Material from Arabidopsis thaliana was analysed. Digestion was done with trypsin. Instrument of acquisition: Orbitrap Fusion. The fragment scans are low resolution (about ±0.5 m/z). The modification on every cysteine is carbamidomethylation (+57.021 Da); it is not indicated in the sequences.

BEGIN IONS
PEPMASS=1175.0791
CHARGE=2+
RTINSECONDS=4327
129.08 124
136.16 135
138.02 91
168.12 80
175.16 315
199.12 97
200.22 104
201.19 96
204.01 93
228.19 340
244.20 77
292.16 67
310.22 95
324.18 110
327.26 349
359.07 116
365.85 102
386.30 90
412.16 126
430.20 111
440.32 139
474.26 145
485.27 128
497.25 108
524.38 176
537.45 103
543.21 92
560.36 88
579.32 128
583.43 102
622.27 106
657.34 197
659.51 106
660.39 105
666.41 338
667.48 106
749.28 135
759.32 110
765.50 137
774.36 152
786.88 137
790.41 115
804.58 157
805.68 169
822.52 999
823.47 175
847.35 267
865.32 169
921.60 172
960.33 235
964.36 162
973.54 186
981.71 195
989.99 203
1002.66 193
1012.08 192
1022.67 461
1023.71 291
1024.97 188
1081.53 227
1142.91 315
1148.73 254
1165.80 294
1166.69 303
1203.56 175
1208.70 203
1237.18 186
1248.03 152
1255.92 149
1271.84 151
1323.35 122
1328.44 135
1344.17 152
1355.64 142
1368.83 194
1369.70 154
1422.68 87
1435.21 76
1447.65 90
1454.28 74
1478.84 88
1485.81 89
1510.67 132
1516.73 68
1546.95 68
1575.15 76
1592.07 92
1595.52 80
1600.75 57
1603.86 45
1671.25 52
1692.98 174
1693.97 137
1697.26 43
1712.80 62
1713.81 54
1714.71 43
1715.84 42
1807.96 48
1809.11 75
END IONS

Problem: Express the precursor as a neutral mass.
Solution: (m/z − 1.00728) × 2 = 2348.144 Da.

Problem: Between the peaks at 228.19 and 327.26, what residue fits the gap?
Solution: Delta = 99.07; match: valine (V) (residue mass 99.07).

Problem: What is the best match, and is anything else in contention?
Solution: NLVSQDPVQCSVTVGVSQFER (confident, 99%)

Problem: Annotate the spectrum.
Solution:
175.16  y1+
579.32  y4+
666.41  y5+
765.50  y6+
822.52  y7+
921.60  y8+
1022.67  y9+
1208.70  y11+
1368.83  y12+
1692.98  y15+
1807.96  y16+
1012.08  y18++
228.19  b2+
327.26  b3+
657.34  b6+
981.71  b9+
310.22  b3-NH3+
524.38  b5-H2O+
200.22  a2+
386.30  a4+
667.48  y5+ isotope
823.47  y7+ isotope
1023.71  y9+ isotope
1369.70  y12+ isotope
1693.97  y15+ isotope

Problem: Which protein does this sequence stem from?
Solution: Protein TPLATE (TPLATE, F4J8D3), residues 836 to 856 (other genes whose proteins hold it: 1).

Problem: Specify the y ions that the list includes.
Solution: y1, y4, y5, y6, y7, y8, y9, y11, y12, y15, y16 and y18.